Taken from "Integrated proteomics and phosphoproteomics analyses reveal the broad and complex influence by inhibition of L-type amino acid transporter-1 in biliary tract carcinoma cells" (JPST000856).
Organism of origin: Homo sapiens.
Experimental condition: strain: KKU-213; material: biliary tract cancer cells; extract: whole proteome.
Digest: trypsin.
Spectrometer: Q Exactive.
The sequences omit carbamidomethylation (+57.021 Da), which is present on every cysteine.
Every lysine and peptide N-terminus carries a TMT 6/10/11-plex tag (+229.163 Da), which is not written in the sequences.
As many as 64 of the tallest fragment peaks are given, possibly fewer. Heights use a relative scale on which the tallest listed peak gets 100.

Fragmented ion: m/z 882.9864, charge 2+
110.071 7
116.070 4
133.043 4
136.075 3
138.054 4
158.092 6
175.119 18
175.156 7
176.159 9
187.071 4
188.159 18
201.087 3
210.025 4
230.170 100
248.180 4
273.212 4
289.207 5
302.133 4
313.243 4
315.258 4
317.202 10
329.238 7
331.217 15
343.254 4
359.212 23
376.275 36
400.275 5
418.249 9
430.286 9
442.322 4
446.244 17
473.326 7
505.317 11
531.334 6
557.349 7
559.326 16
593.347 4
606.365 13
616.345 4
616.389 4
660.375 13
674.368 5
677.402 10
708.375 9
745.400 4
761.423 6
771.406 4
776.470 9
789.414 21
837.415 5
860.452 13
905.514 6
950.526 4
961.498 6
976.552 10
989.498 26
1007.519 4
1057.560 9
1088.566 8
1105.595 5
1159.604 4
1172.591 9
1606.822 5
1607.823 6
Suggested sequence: ESLTEAEVATEK
How sure: 0.99
Modified residues: only the fixed ones; Formula: C70[13C]8H131N15[15N]2O28; Calculated monoisotopic mass: 1763.9559 Da; Intensity explained: 63%; Bond coverage: 11 of 11; Protein match: DNA ligase 1 (LIG1, P18858); Residues: 162-173; Observed mass: 1763.958 Da
Fragment ions: {"y1": 376.275, "y2": 505.317, "y3": 606.365, "y4": 677.402, "y5": 776.470, "y6": 905.514, "y7": 976.552, "y8": 1105.595, "b1": 359.212, "b2": 446.244, "b3": 559.326, "b4": 660.375, "b5": 789.414, "b6": 860.452, "b7": 989.498, "b8": 1088.566, "b9": 1159.604, "b5-H2O": 771.406, "a1": 331.217, "a2": 418.249, "a3": 531.334, "a5": 761.423, "a7": 961.498, "internal EA": 201.087, "internal TEA": 302.133, "tag ion": 230.170}